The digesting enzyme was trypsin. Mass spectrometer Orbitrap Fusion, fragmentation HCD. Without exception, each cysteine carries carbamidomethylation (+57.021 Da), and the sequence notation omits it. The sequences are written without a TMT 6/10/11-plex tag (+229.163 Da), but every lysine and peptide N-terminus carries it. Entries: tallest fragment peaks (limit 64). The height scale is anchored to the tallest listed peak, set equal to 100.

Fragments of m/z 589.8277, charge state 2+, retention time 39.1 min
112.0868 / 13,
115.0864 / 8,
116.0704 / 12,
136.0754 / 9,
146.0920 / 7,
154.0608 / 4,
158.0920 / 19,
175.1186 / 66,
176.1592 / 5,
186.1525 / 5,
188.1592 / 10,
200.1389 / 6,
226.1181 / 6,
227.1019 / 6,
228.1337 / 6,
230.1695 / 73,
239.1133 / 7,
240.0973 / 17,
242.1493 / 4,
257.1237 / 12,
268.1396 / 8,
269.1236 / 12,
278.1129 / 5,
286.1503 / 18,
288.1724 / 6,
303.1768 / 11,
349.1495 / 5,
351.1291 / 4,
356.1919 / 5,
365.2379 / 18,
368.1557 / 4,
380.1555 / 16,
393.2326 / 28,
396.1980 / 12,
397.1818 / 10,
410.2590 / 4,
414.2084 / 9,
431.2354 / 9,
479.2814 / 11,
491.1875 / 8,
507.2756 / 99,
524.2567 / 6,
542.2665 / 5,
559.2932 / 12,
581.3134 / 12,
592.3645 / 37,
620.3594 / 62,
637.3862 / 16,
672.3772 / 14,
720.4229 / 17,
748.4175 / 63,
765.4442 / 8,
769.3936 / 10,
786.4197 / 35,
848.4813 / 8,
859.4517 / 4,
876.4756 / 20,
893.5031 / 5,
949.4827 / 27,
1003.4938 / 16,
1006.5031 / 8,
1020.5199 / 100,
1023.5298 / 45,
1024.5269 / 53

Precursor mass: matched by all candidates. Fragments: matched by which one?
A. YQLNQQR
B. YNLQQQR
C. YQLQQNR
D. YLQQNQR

B, i.e. YNLQQQR.

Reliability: 99%
Assignments:
| m/z | ion |
|---|---|
| 112.0868 | immonium R-NH3 |
| 136.0754 | immonium Y |
| 158.0920 | y1-NH3 |
| 175.1186 | y1 |
| 200.1389 | internal NL-CO |
| 228.1337 | internal NL |
| 230.1695 | whole tag |
| 242.1493 | internal LQ |
| 257.1237 | internal QQ |
| 286.1503 | y2-NH3 |
| 303.1768 | y2 |
| 356.1919 | internal NLQ |
| 365.2379 | a1 |
| 393.2326 | b1 |
| 414.2084 | y3-NH3 |
| 431.2354 | y3 |
| 479.2814 | a2 |
| 507.2756 | b2 |
| 542.2665 | y4-NH3 |
| 559.2932 | y4 |
| 581.3134 | precursor-NH3++ |
| 592.3645 | a3 |
| 620.3594 | b3 |
| 672.3772 | y5 |
| 720.4229 | a4 |
| 748.4175 | b4 |
| 769.3936 | y6-NH3 |
| 786.4197 | y6 |
| 848.4813 | a5 |
| 859.4517 | b5-NH3 |
| 876.4756 | b5 |